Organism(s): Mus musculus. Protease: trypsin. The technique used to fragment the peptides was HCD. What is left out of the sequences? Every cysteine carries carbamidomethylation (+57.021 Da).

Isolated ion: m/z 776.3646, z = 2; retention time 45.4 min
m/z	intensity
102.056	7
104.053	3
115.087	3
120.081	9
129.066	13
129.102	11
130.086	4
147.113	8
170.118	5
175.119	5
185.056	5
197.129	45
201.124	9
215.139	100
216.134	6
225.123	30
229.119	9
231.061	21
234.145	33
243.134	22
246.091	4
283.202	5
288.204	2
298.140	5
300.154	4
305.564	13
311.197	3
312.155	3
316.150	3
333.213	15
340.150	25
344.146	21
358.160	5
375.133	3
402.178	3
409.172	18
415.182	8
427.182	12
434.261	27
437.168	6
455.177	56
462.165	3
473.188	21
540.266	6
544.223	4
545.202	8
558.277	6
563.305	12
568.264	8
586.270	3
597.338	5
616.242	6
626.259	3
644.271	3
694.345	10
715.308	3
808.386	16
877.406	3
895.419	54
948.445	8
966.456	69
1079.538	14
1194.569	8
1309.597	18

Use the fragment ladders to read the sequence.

The precursor, m/z 776.3646 with charge state 2+, has neutral mass 1550.715 Da.

y ions: C-terminus first, starting mass water plus a proton (19.018):
y1 147.113: +128.095 = K
y2 234.145: +87.032 = S
y3 333.213: +99.068 = V
y4 434.261: +101.048 = T
y5 563.305: +129.044 = E
y6 694.345: +131.040 = M
y7 808.386: +114.041 = N
y8 895.419: +87.033 = S
y9 966.456: +71.037 = A
y10 1079.538: +113.082 = L/I
y11 1194.569: +115.031 = D
y12 1309.597: +115.028 = D
Remainder from the last y ion to MH+: 242.12 = a gap that may be E + L/I, or K + N (this step gives no order)

Stepping through the b ions from the N-terminus, beginning from a proton (1.007):
b2 243.134: +242.127 = a gap that may be E + L/I, or K + N (this step gives no order)
b3 358.160: +115.026 = D
b4 473.188: +115.028 = D
b5 586.270: +113.082 = L/I

Combined: [gap 242.127]DDLASNMETVSK. These steps give only the mass of each gap. L is written for L/I.

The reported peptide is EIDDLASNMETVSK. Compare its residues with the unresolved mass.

Gap 242.127 -> EI (242.127)
Calculated mass 1550.713 Da; observed 1550.715 Da.

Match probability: 0.99
Peaks accounted for:
m/z 102.06: a1
m/z 104.05: Imm-M
m/z 129.10: y1-H2O
m/z 130.09: y1-NH3
m/z 147.11: y1
m/z 201.12: int(TV)
m/z 215.14: a2
m/z 216.13: y2-H2O
m/z 225.12: b2-H2O
m/z 229.12: int(ID)
m/z 231.06: int(DD)
m/z 234.15: y2
m/z 243.13: b2
m/z 246.09: int(NM)
m/z 300.15: int(DLA)
m/z 333.21: y3
m/z 340.15: b3-H2O
m/z 344.15: int(IDD)
m/z 358.16: b3
m/z 375.13: int(NME)
m/z 415.18: int(DDLA)
m/z 434.26: y4
m/z 455.18: b4-H2O
m/z 462.17: int(SNME)
m/z 473.19: b4
m/z 558.28: a5
m/z 563.31: y5
m/z 568.26: b5-H2O
m/z 586.27: b5
m/z 694.35: y6
m/z 808.39: y7
m/z 877.41: y8-H2O
m/z 895.42: y8
m/z 948.45: y9-H2O
m/z 966.46: y9
m/z 1079.54: y10
m/z 1194.57: y11
m/z 1309.60: y12